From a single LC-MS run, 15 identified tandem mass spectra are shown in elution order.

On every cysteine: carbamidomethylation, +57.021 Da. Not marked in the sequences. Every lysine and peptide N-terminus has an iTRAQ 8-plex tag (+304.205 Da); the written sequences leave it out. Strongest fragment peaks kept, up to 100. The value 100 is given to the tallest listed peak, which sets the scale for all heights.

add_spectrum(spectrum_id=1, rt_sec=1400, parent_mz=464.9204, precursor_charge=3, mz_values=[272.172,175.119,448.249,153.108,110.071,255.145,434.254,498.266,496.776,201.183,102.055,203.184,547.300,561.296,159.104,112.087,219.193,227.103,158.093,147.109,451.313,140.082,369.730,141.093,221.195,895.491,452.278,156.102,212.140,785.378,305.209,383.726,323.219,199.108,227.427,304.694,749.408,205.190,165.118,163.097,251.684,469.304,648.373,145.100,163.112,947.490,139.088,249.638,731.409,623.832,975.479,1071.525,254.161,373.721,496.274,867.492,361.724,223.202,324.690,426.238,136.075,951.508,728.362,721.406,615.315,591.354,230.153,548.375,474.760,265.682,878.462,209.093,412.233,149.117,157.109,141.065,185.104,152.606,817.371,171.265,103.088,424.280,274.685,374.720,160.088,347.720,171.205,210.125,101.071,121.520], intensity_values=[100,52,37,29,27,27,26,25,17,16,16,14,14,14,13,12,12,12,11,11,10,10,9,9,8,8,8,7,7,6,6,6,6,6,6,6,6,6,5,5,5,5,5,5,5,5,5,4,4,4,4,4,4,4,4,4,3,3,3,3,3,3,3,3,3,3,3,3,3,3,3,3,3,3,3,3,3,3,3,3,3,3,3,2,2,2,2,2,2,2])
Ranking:
* FRGTEPEPR (firm)
Precursor mass error: -5.1 ppm
Explained peaks: 175.119 (y1); 272.172 (y2); 498.266 (y4); 249.638 (y4^2); 728.362 (y6); 785.378 (y7); 452.278 (b1); 304.694 (b2^2); 383.726 (b4^2); 895.491 (b5); 448.249 (b5^2); 496.776 (b6^2); 561.296 (b7^2); 157.109 (y1-18); 158.093 (y1-17); 254.161 (y2-18); 255.145 (y2-17); 591.354 (b2-17); 648.373 (b3-17); 324.690 (b3-17^2); 374.720 (b4-18^2); 878.462 (b5-17); 424.280 (a1); 867.492 (a5); 199.108 (internal EP-28); 209.093 (internal EP-18); 227.103 (internal EP); 102.055 (Imm-E); 112.087 (Imm-R-17); 305.209 (cleaved tag)

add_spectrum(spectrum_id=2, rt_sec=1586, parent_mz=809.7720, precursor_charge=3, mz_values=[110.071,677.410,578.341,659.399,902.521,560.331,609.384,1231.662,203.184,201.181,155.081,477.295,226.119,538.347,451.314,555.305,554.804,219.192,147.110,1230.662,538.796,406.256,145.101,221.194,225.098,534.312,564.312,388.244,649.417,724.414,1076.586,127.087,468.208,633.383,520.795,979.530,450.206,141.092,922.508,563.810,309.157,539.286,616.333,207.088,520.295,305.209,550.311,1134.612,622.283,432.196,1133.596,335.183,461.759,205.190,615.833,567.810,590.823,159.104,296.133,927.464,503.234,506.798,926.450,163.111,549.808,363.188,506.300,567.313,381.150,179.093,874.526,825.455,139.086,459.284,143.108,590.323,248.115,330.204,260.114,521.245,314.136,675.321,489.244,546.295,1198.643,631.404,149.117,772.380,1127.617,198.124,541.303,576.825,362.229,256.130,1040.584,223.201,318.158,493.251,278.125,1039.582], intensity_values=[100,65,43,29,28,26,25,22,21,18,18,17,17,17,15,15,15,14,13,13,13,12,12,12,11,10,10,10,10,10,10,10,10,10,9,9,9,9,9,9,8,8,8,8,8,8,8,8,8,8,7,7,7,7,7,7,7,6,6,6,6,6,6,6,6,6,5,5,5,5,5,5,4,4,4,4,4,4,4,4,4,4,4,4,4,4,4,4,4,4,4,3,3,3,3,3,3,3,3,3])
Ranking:
* TATVPQHSAPGPGPTDASK (firm)
Precursor mass error: -3.0 ppm
From protein: Filamin A (FLNA, A0A452E7C9)
Organism: Capra hircus
Explained peaks: 451.314 (y1); 538.347 (y2); 609.384 (y3); 724.414 (y4); 825.455 (y5); 922.508 (y6); 461.759 (y6^2); 979.530 (y7); 1076.586 (y8); 538.796 (y8^2); 1133.596 (y9); 567.313 (y9^2); 1230.662 (y10); 615.833 (y10^2); 406.256 (b1); 477.295 (b2); 578.341 (b3); 677.410 (b4); 902.521 (b6); 1039.582 (b7); 520.295 (b7^2); 563.810 (b8^2); 459.284 (b2-18); 560.331 (b3-18); 659.399 (b4-18); 554.804 (b8-18^2); 555.305 (b8-17^2); 590.323 (b9-18^2); 590.823 (b9-17^2); 649.417 (a4); 874.526 (a6); 127.087 (internal PG-28); 155.081 (internal PG); 198.124 (internal PQ-28); 207.088 (internal HS-18); 225.098 (internal HS); 226.119 (internal PQ); 256.130 (internal SAP); 278.125 (internal HSA-18); 296.133 (internal HSA); 309.157 (internal PGPG); 450.206 (internal PQHS); 468.208 (internal PGPTD); 521.245 (internal PQHSA); 110.071 (Imm-H); 305.209 (cleaved tag); 520.795 (b7^2 13C); 564.312 (b8^2 13C); 616.333 (y10^2 13C); 1040.584 (b7 13C)

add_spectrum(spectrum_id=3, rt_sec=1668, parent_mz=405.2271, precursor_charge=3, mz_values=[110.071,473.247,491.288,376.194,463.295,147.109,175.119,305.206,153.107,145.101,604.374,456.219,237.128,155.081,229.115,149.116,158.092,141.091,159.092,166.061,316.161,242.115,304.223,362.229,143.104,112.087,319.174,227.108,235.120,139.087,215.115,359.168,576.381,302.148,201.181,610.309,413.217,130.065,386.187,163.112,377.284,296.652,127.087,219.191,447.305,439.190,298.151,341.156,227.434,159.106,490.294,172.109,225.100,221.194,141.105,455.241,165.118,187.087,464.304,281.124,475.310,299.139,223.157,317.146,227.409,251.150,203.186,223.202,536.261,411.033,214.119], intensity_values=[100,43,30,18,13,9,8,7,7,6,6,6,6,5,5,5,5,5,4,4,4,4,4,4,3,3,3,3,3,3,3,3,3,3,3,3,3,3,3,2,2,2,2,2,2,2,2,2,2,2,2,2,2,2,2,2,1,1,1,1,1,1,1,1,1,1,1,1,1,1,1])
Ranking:
* WIHPGSGR (firm)
Precursor mass error: -6.2 ppm
From protein: GTP:AMP phosphotransferase AK3, mitochondrial (AK3, A0A452FYF6)
Organism: Capra hircus
Explained peaks: 175.119 (y1); 319.174 (y3); 376.194 (y4); 473.247 (y5); 237.128 (y5^2); 610.309 (y6); 491.288 (b1); 604.374 (b2); 158.092 (y1-17); 215.115 (y2-17); 302.148 (y3-17); 359.168 (y4-17); 455.241 (y5-18); 456.219 (y5-17); 296.652 (y6-18^2); 463.295 (a1); 576.381 (a2); 127.087 (internal PG-28); 155.081 (internal PG); 223.157 (internal IH-28); 235.120 (internal HP); 242.115 (internal PGS); 251.150 (internal IH); 110.071 (Imm-H); 112.087 (Imm-R-17); 159.092 (Imm-W)

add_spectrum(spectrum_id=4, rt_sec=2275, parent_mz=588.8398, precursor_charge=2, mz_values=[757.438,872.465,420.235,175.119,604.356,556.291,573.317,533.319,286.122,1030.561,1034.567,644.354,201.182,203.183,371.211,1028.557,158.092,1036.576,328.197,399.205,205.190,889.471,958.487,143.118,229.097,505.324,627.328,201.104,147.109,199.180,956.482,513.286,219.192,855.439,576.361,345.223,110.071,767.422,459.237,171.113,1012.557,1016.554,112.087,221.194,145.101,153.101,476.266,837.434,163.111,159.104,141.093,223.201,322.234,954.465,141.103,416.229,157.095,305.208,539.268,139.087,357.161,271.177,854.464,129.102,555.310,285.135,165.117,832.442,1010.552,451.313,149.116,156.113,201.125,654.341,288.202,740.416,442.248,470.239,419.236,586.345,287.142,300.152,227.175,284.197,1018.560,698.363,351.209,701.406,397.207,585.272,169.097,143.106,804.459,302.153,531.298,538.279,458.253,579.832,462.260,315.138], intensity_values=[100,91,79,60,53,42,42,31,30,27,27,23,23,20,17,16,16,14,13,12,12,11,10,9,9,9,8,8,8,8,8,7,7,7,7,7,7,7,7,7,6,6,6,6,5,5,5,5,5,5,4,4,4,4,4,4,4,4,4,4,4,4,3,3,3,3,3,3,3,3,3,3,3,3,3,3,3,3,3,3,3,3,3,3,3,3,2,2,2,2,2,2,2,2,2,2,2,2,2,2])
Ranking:
* DLAPMGIR (firm)
Precursor mass error: +0.9 ppm
From protein: 3-hydroxyacyl-CoA dehydrogenase type-2 (HSD17B10, A0A452F0G2)
Organism: Capra hircus
Explained peaks: 175.119 (y1); 288.202 (y2); 345.223 (y3); 476.266 (y4); 573.317 (y5); 644.354 (y6); 757.438 (y7); 420.235 (b1); 533.319 (b2); 604.356 (b3); 701.406 (b4); 832.442 (b5); 889.471 (b6); 158.092 (y1-17); 271.177 (y2-17); 328.197 (y3-17); 458.253 (y4-18); 459.237 (y4-17); 556.291 (y5-17); 627.328 (y6-17); 740.416 (y7-17); 586.345 (b3-18); 505.324 (a2); 576.361 (a3); 804.459 (a5); 579.832 (p-18^2); 141.103 (internal AP-28); 143.118 (internal GI-28); 169.097 (internal AP); 171.113 (internal GI); 286.122 (internal PMG); 302.153 (internal MGI); 357.161 (internal APMG); 399.205 (internal PMGI); 112.087 (Imm-R-17)

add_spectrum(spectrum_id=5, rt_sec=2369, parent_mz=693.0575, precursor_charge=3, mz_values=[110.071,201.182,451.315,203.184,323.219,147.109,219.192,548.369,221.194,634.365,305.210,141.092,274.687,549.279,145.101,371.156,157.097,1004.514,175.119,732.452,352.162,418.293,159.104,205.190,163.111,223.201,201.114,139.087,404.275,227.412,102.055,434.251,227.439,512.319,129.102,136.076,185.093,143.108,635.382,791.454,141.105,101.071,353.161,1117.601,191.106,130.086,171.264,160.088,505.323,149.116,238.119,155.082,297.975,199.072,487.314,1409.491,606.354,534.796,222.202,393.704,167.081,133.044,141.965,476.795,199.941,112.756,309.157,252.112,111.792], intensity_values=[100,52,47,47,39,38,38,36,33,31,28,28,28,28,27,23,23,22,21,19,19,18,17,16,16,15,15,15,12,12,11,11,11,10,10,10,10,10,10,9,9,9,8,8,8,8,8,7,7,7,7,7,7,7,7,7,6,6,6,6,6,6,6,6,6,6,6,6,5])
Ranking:
* LSEPGTDLVEPSPK (firm)
Precursor mass error: -2.8 ppm
Explained peaks: 451.315 (y1); 548.369 (y2); 274.687 (y2^2); 732.452 (y4); 418.293 (b1); 505.323 (b2); 634.365 (b3); 1004.514 (b7); 1117.601 (b8); 487.314 (b2-18); 102.055 (Imm-E); 305.210 (cleaved tag)

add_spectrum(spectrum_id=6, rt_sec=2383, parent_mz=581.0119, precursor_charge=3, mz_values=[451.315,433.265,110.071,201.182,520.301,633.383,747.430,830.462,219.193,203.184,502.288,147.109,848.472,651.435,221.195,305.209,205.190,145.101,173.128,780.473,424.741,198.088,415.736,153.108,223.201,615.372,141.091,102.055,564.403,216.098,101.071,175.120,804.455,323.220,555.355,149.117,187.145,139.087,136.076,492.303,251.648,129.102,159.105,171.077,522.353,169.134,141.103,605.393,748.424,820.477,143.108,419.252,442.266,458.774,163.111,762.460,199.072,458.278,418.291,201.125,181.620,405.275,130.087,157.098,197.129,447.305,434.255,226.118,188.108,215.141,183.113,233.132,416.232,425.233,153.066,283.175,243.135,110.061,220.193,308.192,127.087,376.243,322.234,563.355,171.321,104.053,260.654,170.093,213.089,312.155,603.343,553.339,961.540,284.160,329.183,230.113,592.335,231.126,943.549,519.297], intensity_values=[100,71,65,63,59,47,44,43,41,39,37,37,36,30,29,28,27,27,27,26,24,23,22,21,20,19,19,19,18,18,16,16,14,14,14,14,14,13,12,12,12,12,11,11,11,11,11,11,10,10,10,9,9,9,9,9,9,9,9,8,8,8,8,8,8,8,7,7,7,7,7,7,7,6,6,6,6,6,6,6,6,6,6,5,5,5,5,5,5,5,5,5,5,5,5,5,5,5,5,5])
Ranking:
* QSINTIESLK (firm)
Precursor mass error: -6.0 ppm
Explained peaks: 451.315 (y1); 564.403 (y2); 651.435 (y3); 780.473 (y4); 433.265 (b1); 520.301 (b2); 633.383 (b3); 747.430 (b4); 848.472 (b5); 762.460 (y4-18); 502.288 (b2-18); 615.372 (b3-18); 830.462 (b5-18); 943.549 (b6-18); 405.275 (a1); 492.303 (a2); 605.393 (a3); 820.477 (a5); 442.266 (internal INTI); 101.071 (Imm-Q); 102.055 (Imm-E); 305.209 (cleaved tag)

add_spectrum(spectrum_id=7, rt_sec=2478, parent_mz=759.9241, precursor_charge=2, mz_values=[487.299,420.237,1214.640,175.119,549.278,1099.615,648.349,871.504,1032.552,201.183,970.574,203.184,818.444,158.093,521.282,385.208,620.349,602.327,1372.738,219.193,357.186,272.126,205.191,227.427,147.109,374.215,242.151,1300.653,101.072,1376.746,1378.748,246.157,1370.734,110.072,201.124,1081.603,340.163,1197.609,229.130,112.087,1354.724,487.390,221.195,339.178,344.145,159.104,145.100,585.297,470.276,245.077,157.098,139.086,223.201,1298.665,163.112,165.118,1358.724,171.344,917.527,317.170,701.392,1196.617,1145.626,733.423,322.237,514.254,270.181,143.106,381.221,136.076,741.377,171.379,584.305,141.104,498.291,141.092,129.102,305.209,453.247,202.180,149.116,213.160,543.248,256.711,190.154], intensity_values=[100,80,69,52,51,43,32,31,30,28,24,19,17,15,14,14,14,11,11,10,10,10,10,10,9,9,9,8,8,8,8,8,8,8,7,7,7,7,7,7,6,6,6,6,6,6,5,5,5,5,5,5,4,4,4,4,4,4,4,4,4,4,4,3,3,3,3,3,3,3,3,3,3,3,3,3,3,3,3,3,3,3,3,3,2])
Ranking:
* DEVLGVDIQAR (firm)
Precursor mass error: -1.3 ppm
Explained peaks: 175.119 (y1); 246.157 (y2); 374.215 (y3); 487.299 (y4); 602.327 (y5); 701.392 (y6); 871.504 (y8); 970.574 (y9); 1099.615 (y10); 420.237 (b1); 549.278 (b2); 648.349 (b3); 818.444 (b5); 917.527 (b6); 1032.552 (b7); 1145.626 (b8); 158.093 (y1-17); 229.130 (y2-17); 357.186 (y3-17); 470.276 (y4-17); 584.305 (y5-18); 585.297 (y5-17); 741.377 (y7-17); 1081.603 (y10-18); 521.282 (a2); 620.349 (a3); 129.102 (internal GV-28); 157.098 (internal GV); 213.160 (internal VL); 242.151 (internal IQ); 270.181 (internal VLG); 272.126 (internal GVD); 385.208 (internal LGVD); 101.072 (Imm-Q); 112.087 (Imm-R-17)

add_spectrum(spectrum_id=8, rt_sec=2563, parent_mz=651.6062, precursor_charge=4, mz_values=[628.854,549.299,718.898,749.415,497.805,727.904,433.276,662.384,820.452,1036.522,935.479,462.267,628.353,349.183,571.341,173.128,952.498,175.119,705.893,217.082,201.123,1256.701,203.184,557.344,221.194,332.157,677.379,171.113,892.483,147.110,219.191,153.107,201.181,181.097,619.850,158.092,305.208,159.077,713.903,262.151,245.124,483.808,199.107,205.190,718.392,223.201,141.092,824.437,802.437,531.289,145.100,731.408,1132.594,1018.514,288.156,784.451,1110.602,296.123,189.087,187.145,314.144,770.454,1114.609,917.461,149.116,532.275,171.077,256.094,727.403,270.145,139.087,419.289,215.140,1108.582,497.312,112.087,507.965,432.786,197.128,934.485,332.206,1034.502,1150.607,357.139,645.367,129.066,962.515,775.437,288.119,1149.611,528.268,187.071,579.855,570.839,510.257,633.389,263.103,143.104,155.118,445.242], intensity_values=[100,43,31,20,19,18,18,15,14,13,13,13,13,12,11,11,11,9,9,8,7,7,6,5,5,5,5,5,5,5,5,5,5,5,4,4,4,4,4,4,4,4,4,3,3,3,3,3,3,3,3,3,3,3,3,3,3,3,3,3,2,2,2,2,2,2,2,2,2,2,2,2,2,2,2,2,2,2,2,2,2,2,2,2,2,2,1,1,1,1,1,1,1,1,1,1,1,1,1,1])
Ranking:
* QKEFDPTITDASLSLSSR (firm)
Precursor mass error: -4.1 ppm
Explained peaks: 175.119 (y1); 262.151 (y2); 349.183 (y3); 462.267 (y4); 549.299 (y5); 662.384 (y6); 749.415 (y7); 820.452 (y8); 935.479 (y9); 1036.522 (y10); 1149.611 (y11); 433.276 (b1); 497.805 (b3^2); 571.341 (b4^2); 1256.701 (b5); 628.854 (b5^2); 677.379 (b6^2); 727.904 (b7^2); 784.451 (b8^2); 892.483 (b10^2); 158.092 (y1-17); 245.124 (y2-17); 332.157 (y3-17); 445.242 (y4-17); 531.289 (y5-18); 532.275 (y5-17); 731.408 (y7-18); 802.437 (y8-18); 917.461 (y9-18); 1018.514 (y10-18); 510.257 (y10-17^2); 1132.594 (y11-17); 619.850 (b5-18^2); 718.898 (b7-18^2); 775.437 (b8-18^2); 962.515 (b12-18^2); 159.077 (internal AS); 171.113 (internal PT-28); 173.128 (internal SL-28); 181.097 (internal PT-18); 187.071 (internal DA); 187.145 (internal TI-28); 189.087 (internal TD-28); 197.128 (internal TI-18); 199.107 (internal PT); 201.123 (internal SL); 215.140 (internal TI); 217.082 (internal TD); 263.103 (internal FD); 270.145 (internal SLS-18); 288.119 (internal TDA); 288.156 (internal SLS); 528.268 (internal PTITD); 112.087 (Imm-R-17); 1150.607 (y11 13C)

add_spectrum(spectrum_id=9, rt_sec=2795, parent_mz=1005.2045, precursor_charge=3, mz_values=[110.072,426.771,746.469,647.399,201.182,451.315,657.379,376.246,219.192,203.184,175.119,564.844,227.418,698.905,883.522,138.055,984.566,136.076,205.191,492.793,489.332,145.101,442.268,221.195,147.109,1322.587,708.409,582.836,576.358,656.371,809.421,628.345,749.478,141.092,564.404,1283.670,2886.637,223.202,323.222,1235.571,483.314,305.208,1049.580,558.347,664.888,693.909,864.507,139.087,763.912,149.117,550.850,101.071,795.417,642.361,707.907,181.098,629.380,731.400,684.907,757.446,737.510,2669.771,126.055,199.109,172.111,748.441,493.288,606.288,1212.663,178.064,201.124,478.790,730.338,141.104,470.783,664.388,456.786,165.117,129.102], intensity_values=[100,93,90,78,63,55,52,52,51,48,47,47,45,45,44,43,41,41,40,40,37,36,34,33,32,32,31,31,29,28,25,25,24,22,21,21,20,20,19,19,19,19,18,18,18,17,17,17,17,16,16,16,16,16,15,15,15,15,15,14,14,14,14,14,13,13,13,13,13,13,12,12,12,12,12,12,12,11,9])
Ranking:
* ALSAVHTPTFCQLAYGQDGQLK (firm)
Precursor mass error: -1.2 ppm
Explained peaks: 451.315 (y1); 564.404 (y2); 749.478 (y4); 864.507 (y5); 1049.580 (y7); 1212.663 (y8); 1283.670 (y9); 642.361 (y9^2); 376.246 (b1); 489.332 (b2); 576.358 (b3); 647.399 (b4); 746.469 (b5); 883.522 (b6); 442.268 (b6^2); 984.566 (b7); 492.793 (b7^2); 809.421 (b12^2); 558.347 (b3-18); 582.836 (b9-18^2); 656.371 (b10-18^2); 101.071 (Imm-Q); 110.072 (Imm-H); 136.076 (Imm-Y)

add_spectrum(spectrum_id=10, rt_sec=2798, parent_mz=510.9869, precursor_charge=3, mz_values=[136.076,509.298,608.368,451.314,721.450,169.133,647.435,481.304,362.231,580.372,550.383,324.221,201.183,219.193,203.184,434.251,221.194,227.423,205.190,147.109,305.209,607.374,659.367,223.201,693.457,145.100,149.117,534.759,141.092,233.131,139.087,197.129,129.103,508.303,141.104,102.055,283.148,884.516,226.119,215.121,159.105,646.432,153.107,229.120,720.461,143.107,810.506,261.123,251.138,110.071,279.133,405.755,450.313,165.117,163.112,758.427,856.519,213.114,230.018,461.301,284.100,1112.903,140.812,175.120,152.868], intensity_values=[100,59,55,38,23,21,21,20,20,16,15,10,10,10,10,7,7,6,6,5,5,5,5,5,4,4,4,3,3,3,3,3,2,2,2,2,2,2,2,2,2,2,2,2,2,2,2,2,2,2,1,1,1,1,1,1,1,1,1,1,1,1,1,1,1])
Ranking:
* GFVLYPVK (firm)
Precursor mass error: -2.8 ppm
From protein: DNA-directed RNA polymerase subunit (POLR2G, A0A8C2PP81)
Organism: Capra hircus
Explained peaks: 451.314 (y1); 550.383 (y2); 647.435 (y3); 324.221 (y3^2); 405.755 (y4^2); 362.231 (b1); 509.298 (b2); 608.368 (b3); 721.450 (b4); 884.516 (b5); 481.304 (a2); 580.372 (a3); 693.457 (a4); 856.519 (a5); 169.133 (internal PV-28); 197.129 (internal PV); 261.123 (internal YP); 136.076 (Imm-Y); 305.209 (cleaved tag)

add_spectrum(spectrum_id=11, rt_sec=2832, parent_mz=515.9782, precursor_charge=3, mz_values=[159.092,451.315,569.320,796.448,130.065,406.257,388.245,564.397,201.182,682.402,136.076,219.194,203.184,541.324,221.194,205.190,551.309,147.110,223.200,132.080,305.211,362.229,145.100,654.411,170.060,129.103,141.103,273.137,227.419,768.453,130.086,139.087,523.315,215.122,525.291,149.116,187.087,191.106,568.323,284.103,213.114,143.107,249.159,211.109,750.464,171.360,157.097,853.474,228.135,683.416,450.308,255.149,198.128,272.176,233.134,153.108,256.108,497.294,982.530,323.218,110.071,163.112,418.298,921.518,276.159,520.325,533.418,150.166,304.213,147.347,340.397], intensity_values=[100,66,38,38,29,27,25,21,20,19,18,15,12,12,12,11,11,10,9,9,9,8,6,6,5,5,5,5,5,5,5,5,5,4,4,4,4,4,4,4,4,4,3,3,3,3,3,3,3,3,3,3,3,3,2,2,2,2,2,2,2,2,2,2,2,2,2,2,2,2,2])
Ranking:
* TYLNWIK (firm)
Precursor mass error: -3.1 ppm
From protein: Ig-like domain-containing protein (A0A452EVZ5)
Organism: Capra hircus
Explained peaks: 451.315 (y1); 564.397 (y2); 406.257 (b1); 569.320 (b2); 682.402 (b3); 796.448 (b4); 982.530 (b5); 551.309 (b2-18); 541.324 (a2); 654.411 (a3); 768.453 (a4); 228.135 (internal LN); 136.076 (Imm-Y); 159.092 (Imm-W); 305.211 (cleaved tag)

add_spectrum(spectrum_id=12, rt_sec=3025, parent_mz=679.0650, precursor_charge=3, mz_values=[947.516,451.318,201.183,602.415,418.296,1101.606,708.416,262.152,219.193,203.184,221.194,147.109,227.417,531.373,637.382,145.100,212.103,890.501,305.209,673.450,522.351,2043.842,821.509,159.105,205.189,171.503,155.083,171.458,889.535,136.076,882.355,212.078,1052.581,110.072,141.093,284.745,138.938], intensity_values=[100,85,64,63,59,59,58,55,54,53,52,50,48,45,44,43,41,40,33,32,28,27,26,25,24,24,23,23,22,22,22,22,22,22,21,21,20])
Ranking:
* LLAAGCGPGLLADAK (firm)
Precursor mass error: -1.2 ppm
From protein: Phagophore assembly factor 1 (PHAF1, A0A452FD61)
Organism: Capra hircus
Explained peaks: 451.318 (y1); 522.351 (y2); 637.382 (y3); 708.416 (y4); 821.509 (y5); 418.296 (b1); 531.373 (b2); 602.415 (b3); 673.450 (b4); 890.501 (b6); 947.516 (b7); 1101.606 (b9); 212.103 (internal GPG); 305.209 (cleaved tag)

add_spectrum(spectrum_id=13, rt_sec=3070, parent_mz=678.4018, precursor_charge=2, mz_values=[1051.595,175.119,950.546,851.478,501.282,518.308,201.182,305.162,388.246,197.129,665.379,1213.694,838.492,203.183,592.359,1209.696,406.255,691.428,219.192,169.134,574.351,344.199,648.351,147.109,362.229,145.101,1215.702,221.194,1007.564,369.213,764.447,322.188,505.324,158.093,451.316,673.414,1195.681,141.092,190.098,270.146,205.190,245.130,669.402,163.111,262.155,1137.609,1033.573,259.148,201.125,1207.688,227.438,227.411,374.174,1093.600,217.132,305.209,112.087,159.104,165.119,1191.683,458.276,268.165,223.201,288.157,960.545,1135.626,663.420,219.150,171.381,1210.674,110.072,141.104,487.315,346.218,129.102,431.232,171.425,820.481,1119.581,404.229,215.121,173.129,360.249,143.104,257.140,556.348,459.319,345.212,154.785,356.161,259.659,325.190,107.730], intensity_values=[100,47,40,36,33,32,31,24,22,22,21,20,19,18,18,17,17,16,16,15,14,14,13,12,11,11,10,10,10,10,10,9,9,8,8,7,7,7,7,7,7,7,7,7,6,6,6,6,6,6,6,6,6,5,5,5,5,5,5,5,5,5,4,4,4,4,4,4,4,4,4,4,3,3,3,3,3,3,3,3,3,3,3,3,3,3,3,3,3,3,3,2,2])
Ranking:
* TVSVFPVFR (firm)
Precursor mass error: -1.9 ppm
Explained peaks: 175.119 (y1); 322.188 (y2); 518.308 (y4); 259.659 (y4^2); 665.379 (y5); 764.447 (y6); 851.478 (y7); 950.546 (y8); 406.255 (b1); 505.324 (b2); 592.359 (b3); 691.428 (b4); 838.492 (b5); 158.093 (y1-17); 305.162 (y2-17); 404.229 (y3-17); 501.282 (y4-17); 648.351 (y5-17); 487.315 (b2-18); 574.351 (b3-18); 673.414 (b4-18); 820.481 (b5-18); 669.402 (p-18^2); 344.199 (internal VFP); 431.232 (internal SVFP); 112.087 (Imm-R-17)

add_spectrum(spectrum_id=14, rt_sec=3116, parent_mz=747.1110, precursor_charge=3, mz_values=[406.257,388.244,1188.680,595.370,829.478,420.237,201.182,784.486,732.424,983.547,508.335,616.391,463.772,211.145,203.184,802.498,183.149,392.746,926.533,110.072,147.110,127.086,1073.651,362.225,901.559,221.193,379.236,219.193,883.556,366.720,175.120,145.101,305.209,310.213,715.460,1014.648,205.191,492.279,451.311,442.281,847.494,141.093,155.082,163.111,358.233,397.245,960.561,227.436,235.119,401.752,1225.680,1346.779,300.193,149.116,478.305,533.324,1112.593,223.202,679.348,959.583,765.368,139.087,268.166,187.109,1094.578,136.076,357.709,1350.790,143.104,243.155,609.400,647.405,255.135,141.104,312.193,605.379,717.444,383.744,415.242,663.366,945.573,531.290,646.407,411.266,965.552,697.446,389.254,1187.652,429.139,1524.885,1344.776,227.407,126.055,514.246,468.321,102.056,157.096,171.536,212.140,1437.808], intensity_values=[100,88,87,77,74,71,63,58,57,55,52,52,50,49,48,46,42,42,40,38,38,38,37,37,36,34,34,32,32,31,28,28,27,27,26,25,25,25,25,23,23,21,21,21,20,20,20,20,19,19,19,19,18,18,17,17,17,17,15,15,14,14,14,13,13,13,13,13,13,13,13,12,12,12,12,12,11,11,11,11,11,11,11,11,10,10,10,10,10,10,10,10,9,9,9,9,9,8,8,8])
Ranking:
* TPLVSVLLEGPPHSGK (firm)
Precursor mass error: -3.8 ppm
Explained peaks: 451.311 (y1); 508.335 (y2); 595.370 (y3); 732.424 (y4); 366.720 (y4^2); 829.478 (y5); 415.242 (y5^2); 926.533 (y6); 463.772 (y6^2); 983.547 (y7); 492.279 (y7^2); 1112.593 (y8); 1225.680 (y9); 1437.808 (y11); 1524.885 (y12); 406.257 (b1); 616.391 (b3); 715.460 (b4); 802.498 (b5); 901.559 (b6); 1014.648 (b7); 357.709 (y4-18^2); 965.552 (y7-18); 1094.578 (y8-18); 697.446 (b4-18); 784.486 (b5-18); 883.556 (b6-18); 310.213 (internal PLV); 102.056 (Imm-E); 110.072 (Imm-H); 305.209 (cleaved tag)

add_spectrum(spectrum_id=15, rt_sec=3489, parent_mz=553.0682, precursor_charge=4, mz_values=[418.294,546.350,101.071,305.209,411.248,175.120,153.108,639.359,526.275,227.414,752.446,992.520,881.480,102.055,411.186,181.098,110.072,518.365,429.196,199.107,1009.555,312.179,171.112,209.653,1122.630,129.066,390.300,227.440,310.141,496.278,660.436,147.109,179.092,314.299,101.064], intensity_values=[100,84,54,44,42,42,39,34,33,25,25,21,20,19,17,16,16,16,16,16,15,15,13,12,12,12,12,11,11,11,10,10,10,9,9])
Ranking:
* LQLPTETLQELLDVHR (firm)
Precursor mass error: +0.7 ppm
From protein: GB1/RHD3-type G domain-containing protein (LOC102170144, A0A452FG86)
Organism: Capra hircus
Explained peaks: 175.120 (y1); 312.179 (y2); 411.248 (y3); 526.275 (y4); 639.359 (y5); 752.446 (y6); 881.480 (y7); 1009.555 (y8); 1122.630 (y9); 418.294 (b1); 546.350 (b2); 992.520 (y8-17); 496.278 (y8-18^2); 390.300 (a1); 518.365 (a2); 171.112 (internal PT-28); 181.098 (internal PT-18); 199.107 (internal PT); 429.196 (internal PTET); 101.071 (Imm-Q); 102.055 (Imm-E); 110.072 (Imm-H)

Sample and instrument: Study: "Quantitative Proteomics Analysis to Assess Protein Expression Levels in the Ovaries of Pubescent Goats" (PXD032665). Source species: Capra hircus. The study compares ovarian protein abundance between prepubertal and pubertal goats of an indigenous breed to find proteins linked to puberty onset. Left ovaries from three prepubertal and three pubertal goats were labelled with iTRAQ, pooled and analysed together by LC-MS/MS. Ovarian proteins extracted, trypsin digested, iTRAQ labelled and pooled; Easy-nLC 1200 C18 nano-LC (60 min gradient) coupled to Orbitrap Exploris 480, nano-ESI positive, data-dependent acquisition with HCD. Experimental condition: strain: Anhui white goat; material: ovary; itraq mix: prepubertal and pubertal ovaries. The sample was digested using trypsin.